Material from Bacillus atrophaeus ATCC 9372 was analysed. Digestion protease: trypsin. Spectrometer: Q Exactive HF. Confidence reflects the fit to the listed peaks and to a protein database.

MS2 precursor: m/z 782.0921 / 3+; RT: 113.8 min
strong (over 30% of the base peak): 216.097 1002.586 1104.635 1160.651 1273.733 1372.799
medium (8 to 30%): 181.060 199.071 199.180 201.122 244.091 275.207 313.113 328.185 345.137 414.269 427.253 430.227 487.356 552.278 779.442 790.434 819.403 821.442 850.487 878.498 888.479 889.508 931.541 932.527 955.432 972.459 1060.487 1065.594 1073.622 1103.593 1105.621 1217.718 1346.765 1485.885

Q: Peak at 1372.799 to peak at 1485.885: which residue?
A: The residue mass of leucine or isoleucine (L/I) is 113.084, which matches the gap of 113.086.

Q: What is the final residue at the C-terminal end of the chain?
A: Residue: lysine (K).

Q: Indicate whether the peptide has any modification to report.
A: None.

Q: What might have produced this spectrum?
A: SQNESVDVIVISAASELDVIKK
Confidence in the match: 99%

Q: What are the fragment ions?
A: 275.21 [y2]; 487.36 [y4]; 931.54 [y8]; 1002.59 [y9]; 1073.62 [y10]; 1160.65 [y11]; 1273.73 [y12]; 1372.80 [y13]; 1485.89 [y14]; 850.49 [y16²⁺]; 216.10 [b2]; 972.46 [b9]; 199.07 [b2-NH3]; 313.11 [b3-NH3]; 955.43 [b9-NH3]; 201.12 [internal-IS]; 244.09 [internal-NE]; 328.19 [internal-DVI]; 427.25 [internal-VDVI]

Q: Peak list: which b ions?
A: b2 and b9.